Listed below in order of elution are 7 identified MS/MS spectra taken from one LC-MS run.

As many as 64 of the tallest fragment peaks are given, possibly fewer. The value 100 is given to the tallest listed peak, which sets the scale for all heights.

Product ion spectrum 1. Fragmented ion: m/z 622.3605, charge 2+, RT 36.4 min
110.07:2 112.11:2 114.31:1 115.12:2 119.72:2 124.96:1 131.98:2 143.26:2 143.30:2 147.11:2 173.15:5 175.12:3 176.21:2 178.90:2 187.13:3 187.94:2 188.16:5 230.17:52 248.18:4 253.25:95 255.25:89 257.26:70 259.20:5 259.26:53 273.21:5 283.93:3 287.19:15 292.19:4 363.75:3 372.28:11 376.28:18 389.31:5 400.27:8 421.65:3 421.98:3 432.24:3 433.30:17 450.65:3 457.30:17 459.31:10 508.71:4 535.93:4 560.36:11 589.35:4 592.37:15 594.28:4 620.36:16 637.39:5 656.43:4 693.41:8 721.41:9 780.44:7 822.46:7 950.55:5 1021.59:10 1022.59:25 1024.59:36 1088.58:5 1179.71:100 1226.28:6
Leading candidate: [TMT6plex]-GLGYTM[Oxidation]K[TMT6plex] [probable, 90%]
Explained intensity: 25%; Protein's organism: Pisum sativum
Peak labels: {"y1": 376.28, "b1": 287.19, "b2": 400.27, "b3": 457.30, "b4": 620.36, "b5": 721.41, "y2-CH4SO": 459.31, "y3-CH4SO": 560.36, "y5-CH4SO": 780.44, "a1": 259.20, "a2": 372.28, "a4": 592.37, "a5": 693.41, "cleaved tag": 230.17}

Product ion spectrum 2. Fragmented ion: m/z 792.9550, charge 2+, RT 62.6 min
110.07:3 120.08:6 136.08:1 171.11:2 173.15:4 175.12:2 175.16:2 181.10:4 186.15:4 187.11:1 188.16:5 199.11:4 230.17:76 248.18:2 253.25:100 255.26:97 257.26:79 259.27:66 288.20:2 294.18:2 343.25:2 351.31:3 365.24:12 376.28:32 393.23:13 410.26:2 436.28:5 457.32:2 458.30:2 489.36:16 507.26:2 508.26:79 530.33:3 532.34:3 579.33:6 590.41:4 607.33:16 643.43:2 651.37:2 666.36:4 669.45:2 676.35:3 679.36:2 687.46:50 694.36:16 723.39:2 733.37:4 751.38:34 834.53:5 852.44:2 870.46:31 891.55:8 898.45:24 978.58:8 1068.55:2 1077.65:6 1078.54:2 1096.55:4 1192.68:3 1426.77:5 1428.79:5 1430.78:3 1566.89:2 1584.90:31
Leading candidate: [TMT6plex]-YDVSGFPTLK[TMT6plex] [confident, 99%]
Explained intensity: 54%; Protein's organism: Pisum sativum
Peak labels: {"y1": 376.28, "y2": 489.36, "y3": 590.41, "y4": 687.46, "y5": 834.53, "y6": 891.55, "y7": 978.58, "y8": 1077.65, "y9": 1192.68, "b1": 393.23, "b2": 508.26, "b3": 607.33, "b4": 694.36, "b5": 751.38, "b6": 898.45, "b8": 1096.55, "y4-H2O": 669.45, "b4-H2O": 676.35, "b5-H2O": 733.37, "b8-H2O": 1078.54, "a1": 365.24, "a3": 579.33, "a4": 666.36, "a5": 723.39, "a6": 870.46, "a8": 1068.55, "precursor": 1584.90, "immonium F": 120.08, "immonium Y": 136.08, "cleaved tag": 230.17}

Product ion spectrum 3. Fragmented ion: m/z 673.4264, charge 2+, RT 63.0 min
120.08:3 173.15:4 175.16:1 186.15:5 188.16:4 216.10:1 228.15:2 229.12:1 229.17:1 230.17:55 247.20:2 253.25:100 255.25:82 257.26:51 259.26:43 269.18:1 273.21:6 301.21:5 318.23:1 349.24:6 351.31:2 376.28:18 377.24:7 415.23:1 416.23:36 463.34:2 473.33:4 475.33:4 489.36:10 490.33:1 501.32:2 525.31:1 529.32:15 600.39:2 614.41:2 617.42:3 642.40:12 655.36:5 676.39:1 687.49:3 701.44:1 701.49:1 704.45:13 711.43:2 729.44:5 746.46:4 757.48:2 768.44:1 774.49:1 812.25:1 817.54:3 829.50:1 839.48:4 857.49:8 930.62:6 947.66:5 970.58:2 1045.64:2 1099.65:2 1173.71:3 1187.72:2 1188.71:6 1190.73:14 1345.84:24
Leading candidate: [TMT6plex]-ADLLSQLK[TMT6plex] [confident, 99%]
Explained intensity: 38%; Protein's organism: Pisum sativum
Peak labels: {"y1": 376.28, "y2": 489.36, "y3": 617.42, "y4": 704.45, "y5": 817.54, "y6": 930.62, "y7": 1045.64, "b1": 301.21, "b2": 416.23, "b3": 529.32, "b4": 642.40, "b5": 729.44, "b6": 857.49, "b7": 970.58, "y3-NH3": 600.39, "b5-H2O": 711.43, "b6-H2O": 839.48, "a1": 273.21, "a3": 501.32, "a4": 614.41, "a5": 701.44, "a6": 829.50, "precursor": 1345.84, "cleaved tag": 230.17}

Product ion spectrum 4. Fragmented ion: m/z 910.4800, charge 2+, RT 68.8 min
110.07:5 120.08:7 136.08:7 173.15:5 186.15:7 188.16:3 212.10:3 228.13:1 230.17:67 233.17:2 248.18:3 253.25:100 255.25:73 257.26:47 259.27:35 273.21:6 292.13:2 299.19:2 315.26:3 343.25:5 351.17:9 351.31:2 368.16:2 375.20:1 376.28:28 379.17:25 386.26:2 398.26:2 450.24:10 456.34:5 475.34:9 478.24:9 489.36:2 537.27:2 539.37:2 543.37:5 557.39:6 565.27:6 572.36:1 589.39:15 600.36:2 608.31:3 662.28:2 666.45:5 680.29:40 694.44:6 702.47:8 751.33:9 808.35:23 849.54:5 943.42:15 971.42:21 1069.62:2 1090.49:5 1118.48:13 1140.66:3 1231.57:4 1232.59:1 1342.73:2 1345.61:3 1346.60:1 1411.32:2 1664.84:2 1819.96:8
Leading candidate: [+229.1629]-C[+45.9877]VSDAGYFINVK[+229.1629] [probable, 90%]
Protein's organism: Pisum sativum
Peak labels: {"y1": 376.28, "y2": 475.34, "y3": 589.39, "y4": 702.47, "y5": 849.54, "y7": 1069.62, "y8": 1140.66, "b1": 379.17, "b2": 478.24, "b3": 565.27, "b4": 680.29, "b5": 751.33, "b6": 808.35, "b7": 971.42, "b8": 1118.48, "b9": 1231.57, "b10": 1345.61, "y3-NH3": 572.36, "b4-H2O": 662.28, "a1": 351.17, "a2": 450.24, "a3": 537.27, "a7": 943.42, "a8": 1090.49, "precursor": 1819.96, "int. AGY": 292.13, "int. GYF": 368.16, "int. FIN": 375.20, "immonium F": 120.08, "immonium Y": 136.08, "cleaved tag": 230.17}

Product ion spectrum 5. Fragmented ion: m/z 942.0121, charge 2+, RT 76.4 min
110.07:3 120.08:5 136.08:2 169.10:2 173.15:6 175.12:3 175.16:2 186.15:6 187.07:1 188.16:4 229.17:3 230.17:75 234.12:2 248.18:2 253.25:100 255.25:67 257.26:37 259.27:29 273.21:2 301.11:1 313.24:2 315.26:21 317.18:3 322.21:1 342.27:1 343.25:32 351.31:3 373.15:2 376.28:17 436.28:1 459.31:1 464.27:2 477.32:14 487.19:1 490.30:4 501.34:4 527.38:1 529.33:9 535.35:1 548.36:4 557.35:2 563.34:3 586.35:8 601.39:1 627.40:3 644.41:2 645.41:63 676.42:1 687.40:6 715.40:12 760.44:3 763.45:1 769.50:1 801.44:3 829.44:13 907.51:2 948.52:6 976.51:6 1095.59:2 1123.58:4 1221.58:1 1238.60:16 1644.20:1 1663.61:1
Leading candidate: [TMT6plex]-LWGENFFDPATK[TMT6plex] [confident, 99%]
Explained intensity: 52%
Peak labels: {"y1": 376.28, "y2": 477.32, "y3": 548.36, "y4": 645.41, "y5": 760.44, "y6": 907.51, "b1": 343.25, "b2": 529.33, "b3": 586.35, "b4": 715.40, "b5": 829.44, "b6": 976.51, "b7": 1123.58, "b8": 1238.60, "y2-H2O": 459.31, "y4-H2O": 627.40, "b8-NH3": 1221.58, "a1": 315.26, "a2": 501.34, "a4": 687.40, "a5": 801.44, "a6": 948.52, "a7": 1095.59, "int. GEN": 301.11, "int. WGE": 373.15, "int. WGEN": 487.19, "immonium F": 120.08, "cleaved tag": 230.17}

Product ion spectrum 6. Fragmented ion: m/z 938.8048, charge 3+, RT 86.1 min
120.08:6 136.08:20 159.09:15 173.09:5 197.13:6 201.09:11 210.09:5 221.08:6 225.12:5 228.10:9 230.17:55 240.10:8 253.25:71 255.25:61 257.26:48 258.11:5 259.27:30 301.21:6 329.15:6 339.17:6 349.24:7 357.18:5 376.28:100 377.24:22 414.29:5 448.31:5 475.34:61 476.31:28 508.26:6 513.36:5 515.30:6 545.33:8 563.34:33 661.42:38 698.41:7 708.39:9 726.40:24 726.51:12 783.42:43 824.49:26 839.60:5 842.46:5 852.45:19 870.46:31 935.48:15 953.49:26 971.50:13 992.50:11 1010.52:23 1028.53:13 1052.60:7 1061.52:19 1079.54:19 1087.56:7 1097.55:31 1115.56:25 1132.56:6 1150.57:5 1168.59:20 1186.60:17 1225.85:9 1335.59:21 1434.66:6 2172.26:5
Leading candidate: [+229.1629]-FVSYGSTGSAC[+45.9877]VAEQLDYWVK[+229.1629] [probable, 90%]
Protein's organism: Pisum sativum
Peak labels: {"y1": 376.28, "y2": 475.34, "y3": 661.42, "y4": 824.49, "y6": 1052.60, "b1": 377.24, "b2": 476.31, "b3": 563.34, "b4": 726.40, "b5": 783.42, "b6": 870.46, "b7": 971.50, "b8": 1028.53, "b9": 1115.56, "b10": 1186.60, "b11": 1335.59, "b12": 1434.66, "b3-H2O": 545.33, "b4-H2O": 708.39, "b6-H2O": 852.45, "b7-H2O": 953.49, "b8-H2O": 1010.52, "b9-H2O": 1097.55, "b10-H2O": 1168.59, "a1": 349.24, "a2": 448.31, "a4": 698.41, "a6": 842.46, "a9": 1087.56, "int. AE-CO": 173.09, "int. AE": 201.09, "int. EQ-H2O": 240.10, "int. EQ": 258.11, "int. AEQ": 329.15, "int. QLD": 357.18, "immonium F": 120.08, "immonium Y": 136.08, "immonium W": 159.09, "cleaved tag": 230.17}

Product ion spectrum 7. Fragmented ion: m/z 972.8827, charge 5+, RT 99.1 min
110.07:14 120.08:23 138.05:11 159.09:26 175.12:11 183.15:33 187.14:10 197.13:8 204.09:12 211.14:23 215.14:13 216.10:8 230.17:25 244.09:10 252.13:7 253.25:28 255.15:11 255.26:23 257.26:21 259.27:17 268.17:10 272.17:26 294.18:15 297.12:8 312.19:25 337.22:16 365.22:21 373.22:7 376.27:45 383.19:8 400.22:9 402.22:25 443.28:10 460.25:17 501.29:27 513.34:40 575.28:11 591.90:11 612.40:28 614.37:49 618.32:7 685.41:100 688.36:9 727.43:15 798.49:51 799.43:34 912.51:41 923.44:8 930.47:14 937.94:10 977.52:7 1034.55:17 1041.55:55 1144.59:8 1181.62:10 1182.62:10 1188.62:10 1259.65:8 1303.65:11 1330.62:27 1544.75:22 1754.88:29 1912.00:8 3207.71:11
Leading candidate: [+229.1629]-VNNQNLEFDQSQFLSSGAQGEGQWIVPITLC[+45.9877]FGSYDVHK[+229.1629] [probable, 90%]
Peak labels: {"y1": 376.27, "y2": 513.34, "y3": 612.40, "y4": 727.43, "y6": 977.52, "y7": 1034.55, "y8": 1181.62, "y9": 1330.62, "y11": 1544.75, "y13": 1754.88, "b2": 443.28, "b5": 799.43, "b6": 912.51, "b7": 1041.55, "b8": 1188.62, "b9": 1303.65, "int. SGA": 216.10, "int. GEG": 244.09, "int. PIT-H2O": 294.18, "int. PIT": 312.19, "immonium H": 110.07, "immonium F": 120.08, "immonium W": 159.09, "cleaved tag": 230.17, "y8 iso1": 1182.62}

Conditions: The analysed material came from Lathyrus oleraceus subsp. oleraceus. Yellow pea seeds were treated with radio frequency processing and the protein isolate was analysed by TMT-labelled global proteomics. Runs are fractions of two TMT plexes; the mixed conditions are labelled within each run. Experimental condition: material: seed protein isolate. Protease used: trypsin. Measured on Q Exactive.